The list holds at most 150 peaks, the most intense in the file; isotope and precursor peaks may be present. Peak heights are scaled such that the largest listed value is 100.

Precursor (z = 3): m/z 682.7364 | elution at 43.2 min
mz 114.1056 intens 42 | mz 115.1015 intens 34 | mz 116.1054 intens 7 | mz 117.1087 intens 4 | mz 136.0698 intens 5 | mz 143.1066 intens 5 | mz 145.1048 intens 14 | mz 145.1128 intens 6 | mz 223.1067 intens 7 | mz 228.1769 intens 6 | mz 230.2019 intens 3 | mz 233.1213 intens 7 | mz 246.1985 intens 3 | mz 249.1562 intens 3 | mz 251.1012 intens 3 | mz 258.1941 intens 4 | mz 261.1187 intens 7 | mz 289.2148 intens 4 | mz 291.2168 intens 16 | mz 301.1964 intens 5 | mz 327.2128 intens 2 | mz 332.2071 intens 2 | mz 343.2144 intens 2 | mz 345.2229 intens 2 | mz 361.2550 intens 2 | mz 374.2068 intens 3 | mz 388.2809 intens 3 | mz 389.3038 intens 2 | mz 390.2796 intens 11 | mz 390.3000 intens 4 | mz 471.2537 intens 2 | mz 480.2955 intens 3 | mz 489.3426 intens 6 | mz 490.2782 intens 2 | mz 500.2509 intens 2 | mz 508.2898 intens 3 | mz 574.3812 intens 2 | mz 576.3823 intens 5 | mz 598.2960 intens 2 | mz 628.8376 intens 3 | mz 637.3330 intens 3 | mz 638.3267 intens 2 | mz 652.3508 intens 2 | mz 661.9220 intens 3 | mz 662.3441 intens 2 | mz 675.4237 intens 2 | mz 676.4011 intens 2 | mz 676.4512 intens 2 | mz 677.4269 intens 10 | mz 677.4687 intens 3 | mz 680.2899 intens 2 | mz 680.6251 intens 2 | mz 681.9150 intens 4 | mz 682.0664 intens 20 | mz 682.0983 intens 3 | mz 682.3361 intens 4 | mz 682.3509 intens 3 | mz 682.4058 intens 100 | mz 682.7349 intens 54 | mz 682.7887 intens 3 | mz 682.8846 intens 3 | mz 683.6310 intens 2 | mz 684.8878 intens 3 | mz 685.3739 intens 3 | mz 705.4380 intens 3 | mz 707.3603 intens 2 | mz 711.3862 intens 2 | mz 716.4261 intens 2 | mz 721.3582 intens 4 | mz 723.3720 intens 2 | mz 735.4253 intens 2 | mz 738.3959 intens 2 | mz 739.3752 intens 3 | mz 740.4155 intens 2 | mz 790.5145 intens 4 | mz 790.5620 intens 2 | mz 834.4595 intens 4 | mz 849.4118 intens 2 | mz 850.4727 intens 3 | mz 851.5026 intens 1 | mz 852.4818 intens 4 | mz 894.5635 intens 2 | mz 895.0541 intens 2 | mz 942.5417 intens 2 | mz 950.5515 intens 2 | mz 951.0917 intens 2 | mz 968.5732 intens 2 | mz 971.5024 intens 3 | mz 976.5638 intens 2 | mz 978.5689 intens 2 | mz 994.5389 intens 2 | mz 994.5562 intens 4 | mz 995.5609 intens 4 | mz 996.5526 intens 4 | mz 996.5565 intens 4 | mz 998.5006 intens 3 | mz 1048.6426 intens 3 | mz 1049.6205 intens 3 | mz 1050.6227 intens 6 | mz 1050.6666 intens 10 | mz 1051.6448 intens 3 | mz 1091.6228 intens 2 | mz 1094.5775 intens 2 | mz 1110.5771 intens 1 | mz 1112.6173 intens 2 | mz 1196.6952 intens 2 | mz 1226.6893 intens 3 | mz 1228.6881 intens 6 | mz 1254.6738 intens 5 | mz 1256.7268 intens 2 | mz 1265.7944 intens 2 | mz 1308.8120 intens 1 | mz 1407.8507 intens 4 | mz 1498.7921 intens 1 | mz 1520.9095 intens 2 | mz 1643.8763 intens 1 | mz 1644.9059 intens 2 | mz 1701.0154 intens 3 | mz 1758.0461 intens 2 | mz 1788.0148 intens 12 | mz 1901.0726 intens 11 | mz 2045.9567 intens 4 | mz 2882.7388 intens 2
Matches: {"[iTRAQ4plex]-ISYESK[iTRAQ4plex]PYITSVVK[iTRAQ4plex]": 0.99}
Precursor error: +4.9 ppm | Cleavages seen: 12 of 13 | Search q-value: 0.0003 | Precursor neutral mass: 2045.187 Da | Order not shown by the fragments: P7-Y8
Labelled peaks: reporter (114.1056), reporter (115.1015), reporter (116.1054), reporter (117.1087), a1 (230.2019), b1 (258.1941), y1 (291.2168), b2-H2O (327.2128), b2 (345.2229), PYI internal (374.2068), y2 (390.2796), a3 (480.2955), y3 (489.3426), b3-H2O (490.2782), b3 (508.2898), y4 (576.3823), b8++ (628.8376), b4 (637.3330), y9++ (661.9220), y5 (677.4269), p+++ (682.7349), b9++ (685.3739), y10++ (705.4380), y6 (790.5145), b6-H2O (978.5689), b6 (996.5565), y8 (1050.6227), y11-H2O (1520.9095)

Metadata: Sample organism: Arabidopsis thaliana. The protease here was trypsin. Instrument of acquisition: TripleTOF 5600.